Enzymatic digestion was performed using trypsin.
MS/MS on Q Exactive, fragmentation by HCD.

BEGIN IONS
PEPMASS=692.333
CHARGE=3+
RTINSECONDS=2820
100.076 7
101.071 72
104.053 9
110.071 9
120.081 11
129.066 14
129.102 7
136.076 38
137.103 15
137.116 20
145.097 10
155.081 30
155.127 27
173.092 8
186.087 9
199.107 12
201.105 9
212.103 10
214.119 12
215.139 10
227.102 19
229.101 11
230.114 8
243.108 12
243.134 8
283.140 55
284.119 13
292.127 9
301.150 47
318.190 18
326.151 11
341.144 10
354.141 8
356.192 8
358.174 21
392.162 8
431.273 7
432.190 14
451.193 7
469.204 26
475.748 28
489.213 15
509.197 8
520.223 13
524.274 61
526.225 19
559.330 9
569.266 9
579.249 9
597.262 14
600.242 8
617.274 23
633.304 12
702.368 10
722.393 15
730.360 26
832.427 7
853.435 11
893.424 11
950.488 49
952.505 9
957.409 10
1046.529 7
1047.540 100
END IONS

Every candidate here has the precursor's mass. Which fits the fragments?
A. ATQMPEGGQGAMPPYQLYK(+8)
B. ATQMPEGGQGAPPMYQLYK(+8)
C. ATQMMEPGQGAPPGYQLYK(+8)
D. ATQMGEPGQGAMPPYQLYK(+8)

Option B. b and y ions matched to peaks: 11 for A, 14 for B, 8 for C and 12 for D.

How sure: 99%
Marked peaks: y8 = 1047.540 | Q immonium = 101.071 | y8++ = 524.274 | b3-H2O = 283.140 | y7 = 950.488 | b3 = 301.150 | Y immonium = 136.076 | b2-H2O = 155.081 | y7++ = 475.748 | y1 = 155.127 | internal PEGGQ = 469.204 | internal PPMYQL = 730.360 | internal PPMYQ = 617.274 | y1-H2O = 137.116 | internal PE = 227.102 | internal PEGGQG = 526.225 | y2 = 318.190 | y5 = 722.393 | internal PPMY = 489.213 | b4 = 432.190 | internal GA = 129.066 | internal PMYQ = 520.223 | internal PMYQL = 633.304 | internal PE-CO = 199.107 | internal GGQ = 243.108 | internal PPM = 326.151 | internal MP = 229.101 | y6 = 853.435 | a2 = 145.097 | internal TQ-H2O = 212.103 | b10 = 957.409 | internal PEGG = 341.144 | M immonium = 104.053 | internal GQ = 186.087 | internal YQ = 292.127 | y4 = 559.330 | internal MP-CO = 201.105 | internal TQ = 230.114 | internal PMY = 392.162 | b2 = 173.092 | y3 = 431.273